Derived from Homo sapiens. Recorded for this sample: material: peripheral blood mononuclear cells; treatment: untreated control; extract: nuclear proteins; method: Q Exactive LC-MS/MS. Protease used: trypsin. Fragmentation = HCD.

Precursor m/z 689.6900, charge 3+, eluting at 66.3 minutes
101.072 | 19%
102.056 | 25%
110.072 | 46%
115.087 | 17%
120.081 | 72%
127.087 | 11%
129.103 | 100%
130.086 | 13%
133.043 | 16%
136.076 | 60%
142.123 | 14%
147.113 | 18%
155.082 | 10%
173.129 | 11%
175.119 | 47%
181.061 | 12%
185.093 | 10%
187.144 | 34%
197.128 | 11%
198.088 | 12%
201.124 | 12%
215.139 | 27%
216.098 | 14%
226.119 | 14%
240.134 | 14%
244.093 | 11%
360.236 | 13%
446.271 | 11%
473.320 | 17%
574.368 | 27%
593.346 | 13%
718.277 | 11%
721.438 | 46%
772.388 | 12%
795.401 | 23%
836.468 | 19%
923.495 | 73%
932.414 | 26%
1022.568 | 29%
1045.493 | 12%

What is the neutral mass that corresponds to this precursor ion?
With 1.00728 as the proton mass, (m/z − 1.00728) × 3 = 2066.048 Da.

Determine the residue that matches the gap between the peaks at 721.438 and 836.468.
Peak-to-peak difference 115.030; matches aspartate (D), residue mass 115.027.

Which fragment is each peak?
{"E immonium": 102.056, "F immonium": 120.081, "y1-H2O": 129.103, "y1-NH3": 130.086, "C(cam) immonium": 133.043, "y1": 147.113, "a2": 187.144, "b2-H2O": 197.128, "int(TN-H2O)": 198.088, "b2": 215.139, "int(TN)": 216.098, "int(NE)": 244.093, "y3": 360.236, "y4": 473.320, "y5": 574.368, "y6": 721.438, "b7": 772.388, "y7": 836.468, "y8": 923.495, "b8": 932.414, "y9": 1022.568, "b9": 1045.493}

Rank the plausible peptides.
#1 ITNEKGEC(cam)IVSDFTIGRK	99%

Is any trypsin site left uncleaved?
The enzyme failed to cut after K5 and R17, giving a count of 2.